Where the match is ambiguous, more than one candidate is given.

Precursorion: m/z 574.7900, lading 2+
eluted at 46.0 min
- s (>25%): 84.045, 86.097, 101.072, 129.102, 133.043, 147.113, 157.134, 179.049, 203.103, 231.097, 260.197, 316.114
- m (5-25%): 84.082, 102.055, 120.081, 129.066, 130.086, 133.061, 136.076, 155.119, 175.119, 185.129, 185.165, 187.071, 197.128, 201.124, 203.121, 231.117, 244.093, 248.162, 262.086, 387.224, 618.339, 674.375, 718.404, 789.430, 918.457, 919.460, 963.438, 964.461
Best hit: TEEADLLQ(deam)TK
Confidence in the match: 90%
Also possible: TEEC(cam)QLQLK (prob. 5%)
More than one peptide fits the precursor and some of the fragments.
Modifications: deamidation on Q8; Formula: C48H81N11O21; Monoisotopic mass: 1147.5608 Da; Bond coverage: 5 of 9; Protein match: Structural maintenance of chromosomes protein 2 (SMC2, O95347); Protein positions: 723-732
Peak identities, taking the likeliest candidate:
84.045  Imm-E-H2O
84.082  Imm-K-NH3
86.097  Imm-L/I
102.055  Imm-E
129.102  y1-H2O
130.086  y1-NH3
147.113  y1
203.103  a2
231.097  b2
248.162  y2
316.114  int EAD
718.404  y6
789.430  y7

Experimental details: Material from Homo sapiens was analysed. Recorded for this sample: material: erythroid cells differentiated from umbilical cord blood; fraction: SCX fraction 1; method: label-free, Q Exactive. Proteolysis: trypsin. Which fragmentation method? HCD.